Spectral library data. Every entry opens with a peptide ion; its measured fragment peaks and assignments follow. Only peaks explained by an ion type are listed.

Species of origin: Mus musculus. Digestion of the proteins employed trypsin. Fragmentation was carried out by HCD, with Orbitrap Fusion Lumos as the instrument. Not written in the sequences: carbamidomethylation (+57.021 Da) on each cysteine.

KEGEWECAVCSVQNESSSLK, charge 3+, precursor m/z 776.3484
129.101	538	y1-H2O
133.042	381	C(cam) immonium
147.112	211	y1
159.091	103	W immonium
331.145	174	int. CAV
347.227	296	y3
434.263	193	y4
444.213	170	b4
502.195	162	int. EGEW
521.292	268	y5
619.788	259	y11 2+
650.341	251	y6
759.329	283	b6
764.380	858	y7
874.424	220	y8-H2O
875.413	633	y8-NH3
892.439	999	y8
919.352	212	b7
990.405	517	b8
1078.545	470	y10
1089.475	612	b9
1238.574	480	y11
Certainty: very high, 99%

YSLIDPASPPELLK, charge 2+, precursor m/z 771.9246
129.101	70	y1-H2O
130.086	37	y1-NH3
136.075	182	Y immonium
147.112	39	y1
199.180	89	int. LI-CO
201.123	114	int. SL
223.107	86	a2
227.174	45	int. LI
233.091	121	b2-H2O
251.102	205	b2
256.129	41	int. PAS
260.197	36	y2
314.205	40	int. SLI
342.202	133	int. LID
346.175	568	b3-H2O
364.186	187	b3
429.235	47	int. SLID
476.278	87	y9 2+
550.325	73	int. PPELL
574.290	35	b5-H2O
592.300	69	b5
599.381	43	y5
678.420	64	y6-H2O
696.429	598	y6
783.463	202	y7
854.500	90	y8
933.540	51	y9-H2O
951.551	999	y9
1066.580	423	y10
1179.662	128	y11
Certainty: very high, 99%